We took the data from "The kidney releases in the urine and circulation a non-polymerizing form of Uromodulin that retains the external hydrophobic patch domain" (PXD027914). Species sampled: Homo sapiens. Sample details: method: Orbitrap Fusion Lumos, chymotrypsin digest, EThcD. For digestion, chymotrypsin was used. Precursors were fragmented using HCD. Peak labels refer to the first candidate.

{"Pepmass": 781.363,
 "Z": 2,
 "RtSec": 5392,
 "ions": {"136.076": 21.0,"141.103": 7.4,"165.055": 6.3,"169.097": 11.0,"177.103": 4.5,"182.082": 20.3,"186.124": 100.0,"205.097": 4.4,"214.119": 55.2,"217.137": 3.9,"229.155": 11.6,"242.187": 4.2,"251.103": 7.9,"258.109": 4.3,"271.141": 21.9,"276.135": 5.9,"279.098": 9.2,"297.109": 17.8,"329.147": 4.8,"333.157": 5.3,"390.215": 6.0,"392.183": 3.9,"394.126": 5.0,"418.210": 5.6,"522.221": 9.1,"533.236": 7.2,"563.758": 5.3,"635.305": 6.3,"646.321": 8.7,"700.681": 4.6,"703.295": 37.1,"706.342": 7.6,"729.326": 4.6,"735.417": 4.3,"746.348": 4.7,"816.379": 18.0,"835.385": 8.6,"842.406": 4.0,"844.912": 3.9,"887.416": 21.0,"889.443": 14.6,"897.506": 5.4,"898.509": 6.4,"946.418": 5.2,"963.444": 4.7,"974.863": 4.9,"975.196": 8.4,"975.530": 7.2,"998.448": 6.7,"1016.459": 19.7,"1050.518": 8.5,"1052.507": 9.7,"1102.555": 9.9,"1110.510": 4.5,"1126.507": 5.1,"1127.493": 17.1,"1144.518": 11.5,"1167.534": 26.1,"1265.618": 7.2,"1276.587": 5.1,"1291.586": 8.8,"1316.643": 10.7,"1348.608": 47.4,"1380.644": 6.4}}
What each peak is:
  182.082 y1
  297.109 y2
  703.295 y5
  816.379 y6
  887.416 y7
  1016.459 y8
  1144.518 y9
  1291.586 y10
  1348.608 y11
  214.119 b2
  271.141 b3
  418.210 b4
  746.348 b7
  1102.555 b10
  1265.618 b11
  1380.644 b12
  279.098 y2-H2O
  998.448 y8-H2O
  1126.507 y9-H2O
  1127.493 y9-NH3
  563.758 y9-H2O²⁺
  729.326 b7-NH3
  842.406 b8-NH3
  186.124 a2
  390.215 a4
  177.103 internal-GF-CO
  205.097 internal-GF
  242.187 internal-LK
  258.109 internal-QE
  276.135 internal-FQ
  329.147 internal-QEA
  333.157 internal-GFQ
  394.126 internal-DYD
  522.221 internal-KDYD
  136.076 imm. Y
Best hit: NVGFQEALKDYDY (prob. 99%)
PTMs: none
Formula: C71H100N16O24
Cleavages seen: 10 of 12
Organism: Homo sapiens
Order taken from the database: N1-V2, K9-D10